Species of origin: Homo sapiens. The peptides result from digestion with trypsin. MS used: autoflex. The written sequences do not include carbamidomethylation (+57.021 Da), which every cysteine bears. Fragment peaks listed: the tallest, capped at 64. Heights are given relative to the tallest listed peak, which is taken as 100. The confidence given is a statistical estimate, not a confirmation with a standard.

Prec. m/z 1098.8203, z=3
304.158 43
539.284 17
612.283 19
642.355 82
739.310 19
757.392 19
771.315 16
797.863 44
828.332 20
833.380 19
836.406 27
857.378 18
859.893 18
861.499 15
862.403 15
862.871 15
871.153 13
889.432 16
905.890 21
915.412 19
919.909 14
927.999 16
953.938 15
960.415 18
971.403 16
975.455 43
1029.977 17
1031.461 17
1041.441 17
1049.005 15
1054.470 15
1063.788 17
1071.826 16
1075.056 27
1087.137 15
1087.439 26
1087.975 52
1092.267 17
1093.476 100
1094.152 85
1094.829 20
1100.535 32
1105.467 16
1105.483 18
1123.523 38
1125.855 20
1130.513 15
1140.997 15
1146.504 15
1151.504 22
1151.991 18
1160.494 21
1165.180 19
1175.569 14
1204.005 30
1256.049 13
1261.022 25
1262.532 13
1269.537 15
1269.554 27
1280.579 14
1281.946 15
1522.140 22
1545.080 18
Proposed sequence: [Delta:H(2)C(2)]-AGVYPEKDQAENEDGAQENTFSMDPQLER
Est. probability: 0.30
Also possible: n/a
Observed mass: 3293.439 Da
Fragment matches:
304.158 43 y2
539.284 17 none
612.283 19 y10++
642.355 82 y5
739.310 19 none
757.392 19 y6
771.315 16 none
797.863 44 y13++
828.332 20 none
833.380 19 y14++
836.406 27 none
857.378 18 none
859.893 18 none
861.499 15 none
862.403 15 none
862.871 15 none
871.153 13 none
889.432 16 none
905.890 21 b17-H2O++
915.412 19 none
919.909 14 none
927.999 16 none
953.938 15 none
960.415 18 none
971.403 16 none
975.455 43 y8
1029.977 17 none
1031.461 17 none
1041.441 17 none
1049.005 15 none
1054.470 15 none
1063.788 17 none
1071.826 16 none
1075.056 27 none
1087.137 15 none
1087.439 26 none
1087.975 52 none
1092.267 17 none
1093.476 100 none
1094.152 85 none
1094.829 20 none
1100.535 32 none
1105.467 16 y19++
1105.483 18 y9-NH3
1123.523 38 none
1125.855 20 none
1130.513 15 none
1140.997 15 y20++
1146.504 15 none
1151.504 22 b21-H2O++
1151.991 18 b21-NH3++
1160.494 21 b21++
1165.180 19 none
1175.569 14 none
1204.005 30 b22++
1256.049 13 none
1261.022 25 b23-NH3++
1262.532 13 y22++
1269.537 15 b23++
1269.554 27 none
1280.579 14 none
1281.946 15 none
1522.140 22 none
1545.080 18 none